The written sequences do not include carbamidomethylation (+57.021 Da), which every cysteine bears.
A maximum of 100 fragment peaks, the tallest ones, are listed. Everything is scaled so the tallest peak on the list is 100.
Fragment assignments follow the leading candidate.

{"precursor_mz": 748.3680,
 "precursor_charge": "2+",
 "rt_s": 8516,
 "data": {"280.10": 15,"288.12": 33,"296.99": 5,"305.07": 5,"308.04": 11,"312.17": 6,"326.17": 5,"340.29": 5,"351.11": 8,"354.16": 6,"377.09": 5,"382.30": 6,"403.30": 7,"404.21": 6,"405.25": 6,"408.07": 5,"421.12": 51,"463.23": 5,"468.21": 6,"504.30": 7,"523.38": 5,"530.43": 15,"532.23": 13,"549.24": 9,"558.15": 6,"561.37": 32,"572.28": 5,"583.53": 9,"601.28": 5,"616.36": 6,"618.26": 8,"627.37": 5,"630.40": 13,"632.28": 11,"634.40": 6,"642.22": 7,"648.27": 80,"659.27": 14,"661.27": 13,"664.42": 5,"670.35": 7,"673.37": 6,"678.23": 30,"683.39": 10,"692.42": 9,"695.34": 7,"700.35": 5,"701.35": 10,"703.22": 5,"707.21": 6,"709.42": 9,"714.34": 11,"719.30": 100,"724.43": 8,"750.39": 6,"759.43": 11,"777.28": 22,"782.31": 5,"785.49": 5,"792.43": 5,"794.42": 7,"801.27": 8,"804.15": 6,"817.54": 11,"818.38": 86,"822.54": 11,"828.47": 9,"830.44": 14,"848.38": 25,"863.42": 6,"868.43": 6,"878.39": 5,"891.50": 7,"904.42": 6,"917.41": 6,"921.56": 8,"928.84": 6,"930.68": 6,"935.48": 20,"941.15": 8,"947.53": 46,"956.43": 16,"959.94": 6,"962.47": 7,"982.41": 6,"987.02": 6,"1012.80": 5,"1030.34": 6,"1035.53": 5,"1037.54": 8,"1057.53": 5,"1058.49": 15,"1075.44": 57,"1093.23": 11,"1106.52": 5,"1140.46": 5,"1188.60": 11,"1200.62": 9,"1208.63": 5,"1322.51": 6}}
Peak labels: 288.12 [y2], 504.30 [y4], 561.37 [y5], 648.27 [y6], 719.30 [y7], 818.38 [y8], 947.53 [y9], 1075.44 [y10], 1188.60 [y11], 308.04 [b2], 421.12 [b3], 549.24 [b4], 678.23 [b5], 777.28 [b6], 848.38 [b7], 935.48 [b8], 701.35 [y7-H2O], 1057.53 [y10-H2O], 1058.49 [y10-NH3], 659.27 [y12-H2O(2+)], 532.23 [b4-NH3], 661.27 [b5-NH3], 917.41 [b8-H2O], 280.10 [a2]
Peptide candidates: {"CFLQEVASGTDLR": 0.99}
Chemical formula: C63H102N18O22S | Intensity explained: 57% | Source protein: COP-coated vesicle membrane protein gp25L, putative (CGC20_0125, A0A3S7X951) | Residues: 40-52 | Protein's organism: Leishmania donovani | Residues whose order the peaks leave open: C1-F2, T10-D11, L12-R13

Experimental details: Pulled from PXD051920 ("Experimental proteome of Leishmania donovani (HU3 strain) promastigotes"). The biological source of the sample is Leishmania donovani. Conditions of this sample: strain: HU3; material: promastigote cells; time: mid-logarithmic growth phase; medium: RPMI with 10% fetal bovine serum and hemin. Protease: trypsin. Which instrument? LTQ Orbitrap Velos. Fragment m/z values are accurate only to about 0.5.